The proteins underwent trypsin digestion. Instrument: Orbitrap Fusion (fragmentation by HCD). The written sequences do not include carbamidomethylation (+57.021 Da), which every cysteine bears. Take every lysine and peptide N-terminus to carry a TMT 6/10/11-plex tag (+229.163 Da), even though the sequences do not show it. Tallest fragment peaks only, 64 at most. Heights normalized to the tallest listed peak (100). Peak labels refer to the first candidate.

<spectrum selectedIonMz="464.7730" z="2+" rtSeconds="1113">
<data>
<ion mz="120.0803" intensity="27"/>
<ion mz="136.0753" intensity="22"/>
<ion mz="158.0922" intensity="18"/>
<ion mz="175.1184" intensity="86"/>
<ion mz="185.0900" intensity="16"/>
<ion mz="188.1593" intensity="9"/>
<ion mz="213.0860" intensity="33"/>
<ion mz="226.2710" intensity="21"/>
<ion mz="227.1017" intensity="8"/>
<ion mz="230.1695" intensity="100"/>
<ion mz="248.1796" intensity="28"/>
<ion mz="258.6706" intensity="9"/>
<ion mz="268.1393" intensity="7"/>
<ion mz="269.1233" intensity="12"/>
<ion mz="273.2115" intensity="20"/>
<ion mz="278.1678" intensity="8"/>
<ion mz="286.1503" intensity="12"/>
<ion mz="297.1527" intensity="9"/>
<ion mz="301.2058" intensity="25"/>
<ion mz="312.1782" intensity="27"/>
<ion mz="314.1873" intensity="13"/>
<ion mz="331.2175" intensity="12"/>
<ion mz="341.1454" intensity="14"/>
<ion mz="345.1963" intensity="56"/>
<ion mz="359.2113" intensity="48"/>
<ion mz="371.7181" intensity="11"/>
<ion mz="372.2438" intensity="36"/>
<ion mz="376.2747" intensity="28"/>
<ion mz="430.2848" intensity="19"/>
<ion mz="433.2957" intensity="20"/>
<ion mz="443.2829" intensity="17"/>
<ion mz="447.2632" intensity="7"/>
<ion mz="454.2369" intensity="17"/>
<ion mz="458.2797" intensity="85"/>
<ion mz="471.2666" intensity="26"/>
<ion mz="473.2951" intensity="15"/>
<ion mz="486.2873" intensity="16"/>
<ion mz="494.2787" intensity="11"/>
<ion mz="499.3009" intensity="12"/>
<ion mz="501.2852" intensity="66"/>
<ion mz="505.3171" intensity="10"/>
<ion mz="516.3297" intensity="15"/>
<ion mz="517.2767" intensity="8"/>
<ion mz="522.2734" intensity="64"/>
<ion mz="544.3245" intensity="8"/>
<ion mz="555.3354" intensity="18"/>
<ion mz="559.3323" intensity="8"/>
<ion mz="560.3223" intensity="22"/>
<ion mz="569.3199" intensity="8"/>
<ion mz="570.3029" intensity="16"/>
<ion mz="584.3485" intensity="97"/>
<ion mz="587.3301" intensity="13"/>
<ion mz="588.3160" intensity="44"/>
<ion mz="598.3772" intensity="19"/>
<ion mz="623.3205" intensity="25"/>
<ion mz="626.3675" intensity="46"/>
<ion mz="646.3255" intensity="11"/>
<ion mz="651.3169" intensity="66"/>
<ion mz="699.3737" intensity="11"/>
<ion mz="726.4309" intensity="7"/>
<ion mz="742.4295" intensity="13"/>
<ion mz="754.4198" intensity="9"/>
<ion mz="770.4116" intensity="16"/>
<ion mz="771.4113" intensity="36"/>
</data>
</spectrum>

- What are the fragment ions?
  [(175.1184, "y1 +R"), (471.2666, "y5"), (359.2113, "b1 +E"), (458.2797, "b2 +V"), (555.3354, "b3 +P"), (626.3675, "b4 +A"), (754.4198, "b6 +AG"), (158.0922, "y1-NH3"), (286.1503, "y3-NH3"), (454.2369, "y5-NH3"), (331.2175, "a1"), (430.2848, "a2"), (598.3772, "a4"), (726.4309, "a6"), (297.1527, "int PAAG"), (230.1695, "intact tag")]

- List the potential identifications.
  EVPAAGR (0.90)

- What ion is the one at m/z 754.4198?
  m/z 754.4198 represents b6, namely the first 6 residues (EVPAAG), charge 1+.

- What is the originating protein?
  RNA polymerase II subunit A C-terminal domain phosphatase (CTDP1, Q9Y5B0), residues 2 to 8.

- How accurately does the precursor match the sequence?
  The calculated m/z comes out at 464.7743, for an error of -2.8 ppm.